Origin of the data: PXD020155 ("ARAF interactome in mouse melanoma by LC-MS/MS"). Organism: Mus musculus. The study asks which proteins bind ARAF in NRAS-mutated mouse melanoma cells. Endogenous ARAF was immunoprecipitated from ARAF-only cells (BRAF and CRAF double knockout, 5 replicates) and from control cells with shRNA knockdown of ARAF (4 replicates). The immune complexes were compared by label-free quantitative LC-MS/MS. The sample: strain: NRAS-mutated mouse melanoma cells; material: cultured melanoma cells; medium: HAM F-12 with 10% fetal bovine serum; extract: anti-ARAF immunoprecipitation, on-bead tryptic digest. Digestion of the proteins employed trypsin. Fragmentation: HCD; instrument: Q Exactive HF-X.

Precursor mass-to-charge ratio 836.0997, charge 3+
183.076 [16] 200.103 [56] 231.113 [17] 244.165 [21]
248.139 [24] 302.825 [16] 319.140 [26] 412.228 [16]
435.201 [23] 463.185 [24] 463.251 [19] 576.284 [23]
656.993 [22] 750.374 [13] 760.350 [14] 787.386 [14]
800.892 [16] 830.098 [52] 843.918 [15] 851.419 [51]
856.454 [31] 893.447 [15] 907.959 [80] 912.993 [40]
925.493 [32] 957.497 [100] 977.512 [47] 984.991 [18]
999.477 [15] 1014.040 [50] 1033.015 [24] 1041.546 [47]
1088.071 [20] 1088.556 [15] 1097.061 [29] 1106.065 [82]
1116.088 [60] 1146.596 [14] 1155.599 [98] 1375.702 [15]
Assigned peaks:
248.14  a2
463.25  y7^2+
576.28  b5-NH3
750.37  y13^2+
800.89  y14^2+
830.10  precursor-H2O^3+
851.42  y15^2+
907.96  y16^2+
925.49  y7
957.50  y17^2+
1014.04  y18^2+
1116.09  y20^2+
Matches:
1. QFGFIVLTTSAGIMDHEEARRK [90%]
Modifications: none | Elemental formula: C110H176N32O33S | Monoisotopic mass: 2505.2798 Da | Mass error: -1.0 ppm | Share of listed intensity explained: 40% | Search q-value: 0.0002 | Order not shown by the fragments: Q1-F2, G3-F4, S10-D15, H16-K22